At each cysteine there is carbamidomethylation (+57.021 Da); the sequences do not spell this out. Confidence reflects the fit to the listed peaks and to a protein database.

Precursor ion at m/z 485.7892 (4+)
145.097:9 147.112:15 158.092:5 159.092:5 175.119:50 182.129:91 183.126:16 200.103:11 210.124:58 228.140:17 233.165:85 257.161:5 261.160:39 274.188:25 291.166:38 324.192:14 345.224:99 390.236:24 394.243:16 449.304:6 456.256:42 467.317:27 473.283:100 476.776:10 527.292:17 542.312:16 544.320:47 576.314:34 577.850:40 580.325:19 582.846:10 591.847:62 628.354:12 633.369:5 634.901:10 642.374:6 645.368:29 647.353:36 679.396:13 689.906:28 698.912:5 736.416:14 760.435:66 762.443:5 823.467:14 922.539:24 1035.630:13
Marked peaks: {"175.119": "y1", "274.188": "y2", "345.224": "y3", "473.283": "y4", "544.320": "y5", "645.368": "y6", "577.850": "y11^2", "261.160": "b2", "542.312": "b10^2", "591.847": "b11^2", "698.912": "b13^2", "158.092": "y1-NH3", "257.161": "y2-NH3", "456.256": "y4-NH3", "527.292": "y5-NH3", "582.846": "b11-H2O^2", "689.906": "b13-H2O^2", "233.165": "a2", "200.103": "int AQ"}
Leading candidate: FLGDKKPPTVVITAQAVR
Certainty: 99%
Formula: C89H150N24O24; Calculated mass: 1939.1255 Da; Precursor mass error: +1.1 ppm; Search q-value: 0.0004; Measured neutral mass: 1939.128 Da

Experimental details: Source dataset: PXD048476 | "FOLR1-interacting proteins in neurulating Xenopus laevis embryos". The biological source of the sample is Xenopus laevis. The protease used was trypsin. The data come from Q Exactive.